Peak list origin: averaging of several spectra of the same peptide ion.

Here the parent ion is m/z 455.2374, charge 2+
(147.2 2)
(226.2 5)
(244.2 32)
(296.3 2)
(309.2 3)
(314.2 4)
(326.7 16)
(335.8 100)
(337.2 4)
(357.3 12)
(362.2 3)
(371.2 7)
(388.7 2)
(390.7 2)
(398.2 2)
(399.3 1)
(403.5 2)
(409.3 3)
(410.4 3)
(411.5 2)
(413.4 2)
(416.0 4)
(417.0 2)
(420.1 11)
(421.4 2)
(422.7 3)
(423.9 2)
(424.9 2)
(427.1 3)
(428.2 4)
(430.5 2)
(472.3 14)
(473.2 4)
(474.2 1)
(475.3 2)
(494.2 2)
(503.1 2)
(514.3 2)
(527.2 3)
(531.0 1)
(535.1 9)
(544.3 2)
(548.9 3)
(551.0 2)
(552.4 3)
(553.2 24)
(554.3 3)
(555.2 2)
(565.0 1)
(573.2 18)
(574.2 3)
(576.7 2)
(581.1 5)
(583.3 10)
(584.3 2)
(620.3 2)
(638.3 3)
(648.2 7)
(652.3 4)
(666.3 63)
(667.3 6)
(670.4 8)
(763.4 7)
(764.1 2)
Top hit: Q[Gln->pyro-Glu]GAPTDLPK
Estimated confidence: confident
PTMs: cyclisation to pyroglutamate on Q1; Elemental formula: C40H64N10O14; Calculated monoisotopic mass: 908.4603 Da; Protein: Transcriptional regulatory protein RcsB (rcsB, P0DMC7); Position in protein: 110-118; Protein's organism: Escherichia coli; Residues the ladder does not order: Q1-G2
Labelled peaks: 244.2 (y2), 357.3 (y3), 472.3 (y4), 573.2 (y5), 670.4 (y6), 335.8 (y6^2+), 371.2 (y7^2+), 337.2 (b4), 553.2 (b6), 666.3 (b7), 763.4 (b8), 226.2 (y2-H2O), 652.3 (y6-H2O), 326.7 (y6-H2O^2+), 420.1 (b5-H2O), 535.1 (b6-H2O), 309.2 (a4), 638.3 (a7), 473.2 (y4 isotope), 554.3 (b6 isotope), 574.2 (y5 isotope), 667.3 (b7 isotope)

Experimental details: Sample origin: Escherichia coli. Fragmented by CID. Fragment masses are of low resolution, good to about 0.5 m/z.